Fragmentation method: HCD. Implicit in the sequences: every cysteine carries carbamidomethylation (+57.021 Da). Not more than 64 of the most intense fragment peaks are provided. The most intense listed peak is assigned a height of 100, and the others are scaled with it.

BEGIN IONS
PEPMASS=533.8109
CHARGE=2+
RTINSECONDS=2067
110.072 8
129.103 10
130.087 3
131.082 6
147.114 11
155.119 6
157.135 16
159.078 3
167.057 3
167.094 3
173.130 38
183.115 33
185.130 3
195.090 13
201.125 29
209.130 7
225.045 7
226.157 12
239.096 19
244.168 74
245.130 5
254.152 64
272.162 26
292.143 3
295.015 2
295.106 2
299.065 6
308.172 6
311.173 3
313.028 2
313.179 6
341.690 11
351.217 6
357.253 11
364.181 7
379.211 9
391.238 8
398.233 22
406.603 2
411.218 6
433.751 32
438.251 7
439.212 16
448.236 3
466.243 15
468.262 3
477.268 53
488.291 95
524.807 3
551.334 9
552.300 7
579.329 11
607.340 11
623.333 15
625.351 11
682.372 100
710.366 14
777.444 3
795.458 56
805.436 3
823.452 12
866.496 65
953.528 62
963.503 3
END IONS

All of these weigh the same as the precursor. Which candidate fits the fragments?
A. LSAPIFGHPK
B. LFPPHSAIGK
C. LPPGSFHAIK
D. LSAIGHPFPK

LSAIGHPFPK, candidate D. In terms of matched b and y ions, the counts are 12 for A, 3 for B, 3 for C and 18 for D.

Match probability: 99%
Interpreted peaks: 147.114 (y1); 244.168 (y2); 391.238 (y3); 488.291 (y4); 625.351 (y5); 313.179 (y5^2); 682.372 (y6); 341.690 (y6^2); 795.458 (y7); 398.233 (y7^2); 866.496 (y8); 433.751 (y8^2); 953.528 (y9); 477.268 (y9^2); 201.125 (b2); 272.162 (b3); 579.329 (b6); 823.452 (b8); 129.103 (y1-H2O); 130.087 (y1-NH3); 226.157 (y2-H2O); 468.262 (y9-H2O^2); 183.115 (b2-H2O); 254.152 (b3-H2O); 805.436 (b8-H2O); 173.130 (a2); 551.334 (a6); 524.807 (precursor-H2O^2); 131.082 (internal SA-CO); 157.135 (internal AI-CO); 159.078 (internal SA); 167.094 (internal GH-CO); 185.130 (internal AI); 195.090 (internal GH); 245.130 (internal PF); 292.143 (internal GHP); 308.172 (internal IGH); 379.211 (internal AIGH); 439.212 (internal GHPF); 110.072 (immonium H)